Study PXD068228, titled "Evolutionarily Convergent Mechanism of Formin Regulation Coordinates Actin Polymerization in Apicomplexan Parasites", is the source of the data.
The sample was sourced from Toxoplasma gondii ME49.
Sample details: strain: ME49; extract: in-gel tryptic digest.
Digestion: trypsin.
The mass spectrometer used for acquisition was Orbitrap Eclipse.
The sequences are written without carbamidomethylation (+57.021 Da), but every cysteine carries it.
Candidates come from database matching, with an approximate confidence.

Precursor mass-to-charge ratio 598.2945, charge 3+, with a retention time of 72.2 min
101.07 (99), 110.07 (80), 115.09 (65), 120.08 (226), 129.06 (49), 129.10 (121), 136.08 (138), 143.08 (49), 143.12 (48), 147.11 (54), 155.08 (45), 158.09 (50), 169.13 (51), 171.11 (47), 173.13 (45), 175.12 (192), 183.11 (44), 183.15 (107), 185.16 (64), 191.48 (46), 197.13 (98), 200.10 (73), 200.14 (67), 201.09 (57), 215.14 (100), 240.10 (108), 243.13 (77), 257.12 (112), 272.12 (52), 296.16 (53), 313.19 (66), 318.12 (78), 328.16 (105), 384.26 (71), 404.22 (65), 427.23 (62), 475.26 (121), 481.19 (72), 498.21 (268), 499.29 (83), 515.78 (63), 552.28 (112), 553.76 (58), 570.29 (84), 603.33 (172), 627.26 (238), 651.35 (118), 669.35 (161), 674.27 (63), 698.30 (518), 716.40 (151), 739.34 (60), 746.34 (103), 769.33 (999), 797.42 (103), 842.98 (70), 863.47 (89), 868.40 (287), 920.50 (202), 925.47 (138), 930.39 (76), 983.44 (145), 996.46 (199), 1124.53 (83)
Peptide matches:
1. LCDDVAAQGFLQATQR (prob. 99%)
Modifications: only the fixed ones
Elemental formula: C75H121N23O26S
Theoretical neutral mass: 1791.8574 Da
Precursor error: +2.4 ppm
Explained intensity: 20%
Backbone bonds with an ion: 8 of 15
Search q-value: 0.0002
Species: Toxoplasma gondii
Neutral mass: 1791.862 Da
Order not shown by the fragments: L1-A6, A7-Q8, T14-Q15
Assignments:
175.12	y1
404.22	y3
475.26	y4
603.33	y5
716.40	y6
863.47	y7
920.50	y8
674.27	b6
930.39	b9
158.09	y1-NH3
515.78	y9-H2O²⁺
101.07	immonium Q
120.08	immonium F